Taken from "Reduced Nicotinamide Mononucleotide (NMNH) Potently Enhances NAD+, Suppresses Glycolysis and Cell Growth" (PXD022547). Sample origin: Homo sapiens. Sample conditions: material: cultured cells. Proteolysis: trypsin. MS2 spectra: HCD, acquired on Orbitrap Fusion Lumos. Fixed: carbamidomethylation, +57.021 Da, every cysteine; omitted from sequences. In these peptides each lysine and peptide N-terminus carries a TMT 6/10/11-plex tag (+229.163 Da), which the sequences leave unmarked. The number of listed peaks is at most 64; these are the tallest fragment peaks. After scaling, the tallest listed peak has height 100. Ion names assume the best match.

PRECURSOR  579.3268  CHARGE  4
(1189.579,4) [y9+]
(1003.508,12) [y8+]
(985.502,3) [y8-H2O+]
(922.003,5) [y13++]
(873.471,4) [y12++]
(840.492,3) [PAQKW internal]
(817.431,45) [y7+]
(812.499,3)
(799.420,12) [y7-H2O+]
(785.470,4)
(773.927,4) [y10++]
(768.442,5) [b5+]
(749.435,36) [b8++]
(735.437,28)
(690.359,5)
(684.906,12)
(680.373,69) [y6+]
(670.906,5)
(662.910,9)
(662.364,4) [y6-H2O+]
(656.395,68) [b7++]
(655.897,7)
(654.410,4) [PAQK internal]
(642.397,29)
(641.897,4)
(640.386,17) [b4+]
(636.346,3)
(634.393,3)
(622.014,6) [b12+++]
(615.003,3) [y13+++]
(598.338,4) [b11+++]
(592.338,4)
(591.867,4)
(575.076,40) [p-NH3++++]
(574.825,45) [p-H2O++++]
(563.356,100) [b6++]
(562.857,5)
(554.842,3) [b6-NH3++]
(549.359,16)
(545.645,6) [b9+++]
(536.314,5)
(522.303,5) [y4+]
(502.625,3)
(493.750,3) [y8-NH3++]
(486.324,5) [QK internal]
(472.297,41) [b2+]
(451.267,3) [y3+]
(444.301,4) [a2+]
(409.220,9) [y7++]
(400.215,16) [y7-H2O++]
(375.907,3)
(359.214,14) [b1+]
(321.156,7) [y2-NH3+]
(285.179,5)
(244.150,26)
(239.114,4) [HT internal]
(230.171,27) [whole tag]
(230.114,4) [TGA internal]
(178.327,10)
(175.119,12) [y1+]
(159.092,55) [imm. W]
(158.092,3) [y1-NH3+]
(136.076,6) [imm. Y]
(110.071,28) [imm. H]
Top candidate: ELPAQKWWHTGALYR [99%]
PTMs: only the fixed ones
Precursor mass error: -0.3 ppm
Bonds covered: 12 of 14
Taxon: Homo sapiens
Measured neutral mass: 2313.278 Da
Stretches of unproven order: T10-G11, L13-Y14